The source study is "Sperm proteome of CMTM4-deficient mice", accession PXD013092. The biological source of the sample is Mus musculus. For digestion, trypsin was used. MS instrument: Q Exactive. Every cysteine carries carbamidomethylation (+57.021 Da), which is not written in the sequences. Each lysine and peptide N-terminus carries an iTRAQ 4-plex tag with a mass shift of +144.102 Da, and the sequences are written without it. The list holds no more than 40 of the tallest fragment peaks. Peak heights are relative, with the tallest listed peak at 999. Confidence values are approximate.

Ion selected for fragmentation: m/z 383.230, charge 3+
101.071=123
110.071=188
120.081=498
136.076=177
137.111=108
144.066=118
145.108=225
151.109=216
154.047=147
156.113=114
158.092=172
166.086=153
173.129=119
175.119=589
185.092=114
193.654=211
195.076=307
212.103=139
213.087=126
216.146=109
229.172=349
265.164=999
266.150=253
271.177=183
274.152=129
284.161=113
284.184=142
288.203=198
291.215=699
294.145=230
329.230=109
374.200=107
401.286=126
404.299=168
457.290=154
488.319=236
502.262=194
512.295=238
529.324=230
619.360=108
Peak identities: 175.119 (y1), 288.203 (y2), 401.286 (y3), 488.319 (y4), 619.360 (y5), 151.109 (b1++), 529.324 (b3), 265.164 (b3++), 374.200 (b5++), 158.092 (y1-NH3), 271.177 (y2-NH3), 512.295 (b3-NH3), 145.108 (tag ion)
Top candidate: RLDMSLLR
Estimated probability: 0.99
Not ruled out: none found
Modified residues: only the fixed ones; Chemical formula: C46[13C]3H90N15[15N]O13S; Calculated monoisotopic mass: 1146.6665 Da; Bond coverage: 6 of 7; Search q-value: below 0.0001; Organism: Mus musculus; Precursor neutral mass: 1146.668 Da; Stretches of unproven order: L2-D3